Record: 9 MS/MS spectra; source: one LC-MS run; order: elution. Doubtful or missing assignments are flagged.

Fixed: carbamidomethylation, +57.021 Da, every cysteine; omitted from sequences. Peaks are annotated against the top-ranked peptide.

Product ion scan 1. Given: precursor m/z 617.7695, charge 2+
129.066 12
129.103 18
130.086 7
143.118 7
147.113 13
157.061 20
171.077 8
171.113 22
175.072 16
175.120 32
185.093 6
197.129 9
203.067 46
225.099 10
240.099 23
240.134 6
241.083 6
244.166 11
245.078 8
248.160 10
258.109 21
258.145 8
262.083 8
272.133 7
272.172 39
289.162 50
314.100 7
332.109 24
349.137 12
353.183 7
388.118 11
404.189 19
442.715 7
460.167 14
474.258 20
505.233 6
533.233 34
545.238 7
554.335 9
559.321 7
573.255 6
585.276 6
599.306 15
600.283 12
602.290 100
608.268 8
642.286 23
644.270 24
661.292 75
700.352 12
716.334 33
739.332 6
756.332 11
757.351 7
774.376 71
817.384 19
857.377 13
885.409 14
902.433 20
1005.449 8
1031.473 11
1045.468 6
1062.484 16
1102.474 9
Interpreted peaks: 175.120 y1 +R, 289.162 y2 +N, 404.189 y3 +D, 533.233 y4 +E, 661.292 y5 +Q, 774.376 y6 +L, 902.433 y7 +Q, 1031.473 y8 +E, 203.067 b2 +SD, 332.109 b3 +E, 460.167 b4 +Q, 573.255 b5 +L, 272.133 y2-NH3, 644.270 y5-NH3, 757.351 y6-NH3, 885.409 y7-NH3, 442.715 y7-H2O++, 314.100 b3-H2O, 175.072 a2, 608.268 parent-H2O++, 240.099 internal EQ-H2O, 245.078 internal DE, 258.109 internal EQ
Best hit: SDEQLQEDNR isolated at M+1 [highly likely]
Precursor neutral mass: 1233.524 Da (M+1 peak)

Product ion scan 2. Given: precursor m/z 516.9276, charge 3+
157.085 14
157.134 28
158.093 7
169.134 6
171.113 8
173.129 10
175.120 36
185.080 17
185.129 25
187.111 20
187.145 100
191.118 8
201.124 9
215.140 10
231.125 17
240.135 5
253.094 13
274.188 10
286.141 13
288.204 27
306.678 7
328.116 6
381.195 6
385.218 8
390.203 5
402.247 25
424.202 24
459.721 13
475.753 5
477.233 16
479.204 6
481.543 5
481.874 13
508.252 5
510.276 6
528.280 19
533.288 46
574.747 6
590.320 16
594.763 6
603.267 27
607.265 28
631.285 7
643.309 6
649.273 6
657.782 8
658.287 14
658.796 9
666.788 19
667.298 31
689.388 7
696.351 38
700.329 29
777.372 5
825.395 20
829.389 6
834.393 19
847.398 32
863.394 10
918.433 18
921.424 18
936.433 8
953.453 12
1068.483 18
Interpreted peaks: 175.120 y1 +R, 274.188 y2 +V, 402.247 y3 +Q, 533.288 y4 +M, 696.351 y5 +Y, 825.395 y6 +E, 953.453 y7 +Q, 477.233 y7++, 1068.483 y8 +D, 215.140 b2 +TI, 508.252 b8++, 158.093 y1-NH3, 385.218 y3-NH3, 936.433 y7-NH3, 594.763 y9-NH3++, 187.145 a2
Best hit: TIKHDQEYMQVR isolated at M+1 [almost certain]
Species: Bombyx mori | Precursor neutral mass: 1547.761 Da (M+1 peak)

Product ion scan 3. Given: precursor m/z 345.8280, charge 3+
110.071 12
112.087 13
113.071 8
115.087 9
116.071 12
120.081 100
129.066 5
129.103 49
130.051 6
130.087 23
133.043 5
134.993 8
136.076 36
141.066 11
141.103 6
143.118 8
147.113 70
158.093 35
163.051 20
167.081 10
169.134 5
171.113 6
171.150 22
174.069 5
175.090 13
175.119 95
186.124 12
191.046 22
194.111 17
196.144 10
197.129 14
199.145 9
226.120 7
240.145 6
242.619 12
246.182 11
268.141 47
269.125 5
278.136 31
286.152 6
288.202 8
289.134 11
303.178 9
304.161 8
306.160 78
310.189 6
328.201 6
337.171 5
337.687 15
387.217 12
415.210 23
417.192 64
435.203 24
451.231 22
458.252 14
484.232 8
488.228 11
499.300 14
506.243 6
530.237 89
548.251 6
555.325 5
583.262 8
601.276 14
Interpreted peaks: 175.119 y1 +R, 306.160 y2 +M, 435.203 y3 +E, 506.243 y4 +A, 286.152 b2 +ER, 530.237 b4 +FD(-18.01), 601.276 b5 +A, 158.093 y1-NH3, 289.134 y2-NH3, 417.192 y3-H2O, 488.228 y4-H2O, 268.141 b2-H2O, 269.125 b2-NH3, 415.210 b3-H2O, 583.262 b5-H2O, 112.087 imm(R-NH3), 120.081 imm(F)
Best hit: ERFD(-18.01)AEMR [highly likely]
Precursor neutral mass: 1034.462 Da

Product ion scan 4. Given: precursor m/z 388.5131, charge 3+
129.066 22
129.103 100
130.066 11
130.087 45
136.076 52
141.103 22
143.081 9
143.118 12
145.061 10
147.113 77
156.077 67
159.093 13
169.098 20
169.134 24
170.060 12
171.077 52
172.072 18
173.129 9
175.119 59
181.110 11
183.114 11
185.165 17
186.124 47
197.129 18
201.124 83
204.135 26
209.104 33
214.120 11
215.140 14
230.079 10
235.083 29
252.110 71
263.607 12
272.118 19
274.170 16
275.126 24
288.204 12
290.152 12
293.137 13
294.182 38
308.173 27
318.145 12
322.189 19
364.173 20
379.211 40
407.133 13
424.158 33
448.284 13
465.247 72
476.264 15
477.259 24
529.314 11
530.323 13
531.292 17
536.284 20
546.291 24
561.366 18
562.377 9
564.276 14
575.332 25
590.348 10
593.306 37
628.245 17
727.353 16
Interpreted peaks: 147.113 y1 +K, 294.182 y2 +F, 465.247 y4 +GN, 536.284 y5 +A, 593.306 y6 +G, 252.110 b2 +NH, 424.158 b4 +N(+0.98)G, 628.245 b6 +FG, 129.103 y1-H2O, 130.087 y1-NH3, 235.083 b2-NH3, 407.133 b4-NH3
Best hit: NHN(+0.98)GFGAGNFK [highly likely]
Species: Bombyx mori | Precursor neutral mass: 1162.517 Da

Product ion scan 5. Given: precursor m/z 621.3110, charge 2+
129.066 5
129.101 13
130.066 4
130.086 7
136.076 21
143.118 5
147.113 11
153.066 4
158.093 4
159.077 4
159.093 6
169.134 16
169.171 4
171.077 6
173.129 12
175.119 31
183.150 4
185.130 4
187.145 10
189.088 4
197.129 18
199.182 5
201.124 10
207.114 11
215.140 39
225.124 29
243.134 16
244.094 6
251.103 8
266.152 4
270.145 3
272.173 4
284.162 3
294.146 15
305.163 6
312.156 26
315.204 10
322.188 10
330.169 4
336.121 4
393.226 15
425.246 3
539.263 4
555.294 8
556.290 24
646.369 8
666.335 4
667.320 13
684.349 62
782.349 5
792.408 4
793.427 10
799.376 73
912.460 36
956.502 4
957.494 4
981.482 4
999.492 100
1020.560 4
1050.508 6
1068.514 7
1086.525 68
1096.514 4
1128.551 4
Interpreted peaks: 175.119 y1 +R, 322.188 y2 +F, 393.226 y3 +A, 556.290 y4 +Y, 684.349 y5 +Q, 799.376 y6 +D, 912.460 y7 +L, 999.492 y8 +S, 1086.525 y9 +S, 243.134 b2 +(+42.01)-LS, 330.169 b3 +S, 158.093 y1-NH3, 305.163 y2-NH3, 539.263 y4-NH3, 667.320 y5-NH3, 782.349 y6-NH3, 981.482 y8-H2O, 1068.514 y9-H2O, 225.124 b2-H2O, 312.156 b3-H2O, 215.140 a2, 173.129 internal SL-CO, 201.124 internal SL, 244.094 internal DQ, 136.076 imm(Y)
Best hit: (+42.01)-LSSLDQYAFR [highly likely]
Species: Bombyx mori | Precursor neutral mass: 1240.607 Da

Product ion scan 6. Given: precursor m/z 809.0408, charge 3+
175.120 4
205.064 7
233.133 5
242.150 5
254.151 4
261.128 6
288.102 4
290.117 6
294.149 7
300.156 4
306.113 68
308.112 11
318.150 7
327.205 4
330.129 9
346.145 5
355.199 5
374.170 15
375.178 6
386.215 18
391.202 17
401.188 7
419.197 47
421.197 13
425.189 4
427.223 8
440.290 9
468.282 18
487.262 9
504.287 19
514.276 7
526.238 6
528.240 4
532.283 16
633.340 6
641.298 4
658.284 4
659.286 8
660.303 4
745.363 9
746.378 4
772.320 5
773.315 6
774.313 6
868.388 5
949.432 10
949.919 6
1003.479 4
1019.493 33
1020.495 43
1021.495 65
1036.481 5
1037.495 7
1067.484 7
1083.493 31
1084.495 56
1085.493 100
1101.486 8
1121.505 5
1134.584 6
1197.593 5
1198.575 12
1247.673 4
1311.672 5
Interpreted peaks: 175.120 y1 +R, 386.215 y4 +GPG, 745.363 y7 +PFD, 1121.505 y11, 300.156 b3 +ADI
Best hit: ADIQVYFASGNHGDGFPFDGPGR isolated at M+1 [more likely than not]
Precursor neutral mass: 2424.101 Da (M+1 peak)

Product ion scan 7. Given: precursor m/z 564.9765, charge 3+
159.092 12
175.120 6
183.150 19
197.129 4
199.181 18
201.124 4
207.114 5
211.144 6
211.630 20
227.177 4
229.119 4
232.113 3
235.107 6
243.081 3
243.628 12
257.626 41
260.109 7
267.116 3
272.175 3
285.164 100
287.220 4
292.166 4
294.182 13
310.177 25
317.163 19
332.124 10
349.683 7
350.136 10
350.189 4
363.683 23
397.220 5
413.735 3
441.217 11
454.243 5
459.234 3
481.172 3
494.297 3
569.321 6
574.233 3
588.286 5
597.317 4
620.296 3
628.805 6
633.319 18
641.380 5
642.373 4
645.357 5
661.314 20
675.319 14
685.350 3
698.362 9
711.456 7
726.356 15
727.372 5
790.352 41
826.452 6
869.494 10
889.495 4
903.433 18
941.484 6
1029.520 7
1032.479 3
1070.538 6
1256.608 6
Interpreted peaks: 294.182 y2 +FK, 826.452 y6, 413.735 y6++, 941.484 y7 +N(+0.98), 1070.538 y8 +E, 1256.608 y9 +W, 628.805 y9++, 685.350 y10++ +L, 227.177 b2 +LI, 620.296 y9-NH3++, 199.181 a2, 159.092 imm(W)
Best hit: LIPLWEN(+0.98)NRVYFK [highly likely]
Precursor neutral mass: 1691.908 Da

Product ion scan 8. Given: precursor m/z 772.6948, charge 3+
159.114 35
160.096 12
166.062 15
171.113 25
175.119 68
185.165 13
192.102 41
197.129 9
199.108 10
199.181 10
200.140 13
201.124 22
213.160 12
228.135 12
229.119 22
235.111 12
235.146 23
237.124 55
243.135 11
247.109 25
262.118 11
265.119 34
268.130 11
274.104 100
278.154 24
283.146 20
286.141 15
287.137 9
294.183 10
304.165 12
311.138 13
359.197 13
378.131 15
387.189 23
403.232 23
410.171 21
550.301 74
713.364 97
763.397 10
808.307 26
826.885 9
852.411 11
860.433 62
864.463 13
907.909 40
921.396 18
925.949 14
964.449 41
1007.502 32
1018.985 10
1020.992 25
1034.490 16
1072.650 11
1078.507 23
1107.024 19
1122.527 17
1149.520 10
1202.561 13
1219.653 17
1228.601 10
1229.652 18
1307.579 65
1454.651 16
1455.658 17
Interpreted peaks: 175.119 y1 +R, 304.165 y2 +E, 403.232 y3 +V, 550.301 y4 +F, 713.364 y5 +Y, 860.433 y6 +F, 1007.502 y7 +F, 1122.527 y8 +D, 907.909 y13++, 964.449 y14++ +L, 1020.992 y15++ +I, 1078.507 y16++ +D, 1107.024 y17++ +G, 274.104 b3 +TGD, 387.189 b4 +I, 1307.579 b11, 1454.651 b12 +F, 287.137 y2-NH3, 359.197 a4, 201.124 internal DI-CO, 229.119 internal DI, 283.146 internal FY-CO, 286.141 internal GDI, 311.138 internal FY, 410.171 internal DFF, 1455.658 b12 13C
Best hit: TGDILYRDEEDFFYFVER isolated at M+2 [almost certain]
Precursor neutral mass: 2315.063 Da (M+2 peak)

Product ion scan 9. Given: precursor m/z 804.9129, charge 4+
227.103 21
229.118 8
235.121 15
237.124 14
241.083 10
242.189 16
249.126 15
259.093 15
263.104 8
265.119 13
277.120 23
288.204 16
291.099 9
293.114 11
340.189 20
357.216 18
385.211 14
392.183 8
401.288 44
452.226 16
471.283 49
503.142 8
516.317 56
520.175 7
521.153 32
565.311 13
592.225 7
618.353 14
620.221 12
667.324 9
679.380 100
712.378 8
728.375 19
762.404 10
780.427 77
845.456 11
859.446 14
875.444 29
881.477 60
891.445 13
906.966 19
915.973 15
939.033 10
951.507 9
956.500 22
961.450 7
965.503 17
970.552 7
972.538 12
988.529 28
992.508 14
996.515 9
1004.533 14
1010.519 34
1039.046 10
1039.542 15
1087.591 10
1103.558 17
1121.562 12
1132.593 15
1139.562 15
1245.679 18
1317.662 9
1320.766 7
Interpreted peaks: 288.204 y2 +LR, 401.288 y3 +L, 516.317 y4 +D, 679.380 y5 +Y, 340.189 y5++, 780.427 y6 +T, 881.477 y7 +T, 1010.519 y8 +E, 1139.562 y9 +E, 242.189 b2 +IK, 357.216 b3 +D, 762.404 b6 +LYE, 891.445 b7 +E, 1004.533 b8 +L, 1132.593 b9 +Q, 1245.679 b10 +L, 915.973 b15++, 965.503 b16++ +V, 1039.046 b17++ +F, 1103.558 b18++ +E, 992.508 y8-H2O, 1121.562 y9-H2O, 906.966 b15-H2O++, 956.500 b16-H2O++, 229.118 internal DL, 235.121 internal PH, 237.124 internal TY-CO, 241.083 internal EE-H2O, 249.126 internal FE-CO, 259.093 internal EE, 265.119 internal TY, 277.120 internal FE, 293.114 internal YE, 392.183 internal DLY, 1039.542 b17++ 13C
Best hit: IKDLYEELQLPHTYSVFEETTYDLLR isolated at M+1 [almost certain]
Precursor neutral mass: 3215.622 Da (M+1 peak)

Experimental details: The sample originates from Bombyx mori. The sample: material: whole animal; time: pupa, day 3 post-pupation; stage: pupa. The proteins had been digested by trypsin. Setup: Orbitrap Exploris 480, HCD.